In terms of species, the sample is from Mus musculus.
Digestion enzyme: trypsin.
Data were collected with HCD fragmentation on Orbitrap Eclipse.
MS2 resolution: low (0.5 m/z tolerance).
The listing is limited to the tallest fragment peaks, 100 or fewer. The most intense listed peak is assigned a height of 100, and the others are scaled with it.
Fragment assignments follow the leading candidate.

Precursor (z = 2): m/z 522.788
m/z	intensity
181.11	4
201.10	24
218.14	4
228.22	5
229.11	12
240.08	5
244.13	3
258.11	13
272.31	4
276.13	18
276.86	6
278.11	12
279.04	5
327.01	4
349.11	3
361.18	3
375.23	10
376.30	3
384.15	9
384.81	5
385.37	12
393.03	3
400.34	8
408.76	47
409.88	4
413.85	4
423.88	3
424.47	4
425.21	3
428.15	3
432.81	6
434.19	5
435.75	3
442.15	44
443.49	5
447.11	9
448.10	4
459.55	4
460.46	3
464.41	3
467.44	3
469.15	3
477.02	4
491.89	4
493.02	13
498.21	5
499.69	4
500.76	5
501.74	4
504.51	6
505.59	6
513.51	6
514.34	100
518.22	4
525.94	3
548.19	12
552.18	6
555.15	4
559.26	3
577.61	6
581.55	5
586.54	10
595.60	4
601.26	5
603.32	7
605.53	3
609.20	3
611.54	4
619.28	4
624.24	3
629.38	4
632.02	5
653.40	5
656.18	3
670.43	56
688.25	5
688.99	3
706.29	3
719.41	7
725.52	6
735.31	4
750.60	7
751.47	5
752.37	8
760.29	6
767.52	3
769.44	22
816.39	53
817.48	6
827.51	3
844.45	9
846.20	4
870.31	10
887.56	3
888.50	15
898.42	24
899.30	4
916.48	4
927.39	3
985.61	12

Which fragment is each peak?
b2 228.22, y2-H2O 258.11, y2 276.13, y3 375.23, y3 iso1 376.30, b7 2+ 385.37, y7-H2O 2+ 400.34, b4-NH3 425.21, b4 442.15, y5 603.32, b6-NH3 653.40, b6 670.43, b7-NH3 752.37, b7 769.44, y8 888.50, b8 898.42, b8 iso1 899.30

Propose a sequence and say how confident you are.
  RAVDIDVEK (99%)

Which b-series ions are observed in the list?
b2, b4, b6, b7 and b8.

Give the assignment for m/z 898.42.
m/z 898.42, ion b8, the first 8 residues (RAVDIDVE), charge 1+.

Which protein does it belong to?
Phosphatidylinositol 4-phosphate 3-kinase C2 domain-containing subunit alpha (Pik3c2a, Q61194), residues 86 to 94.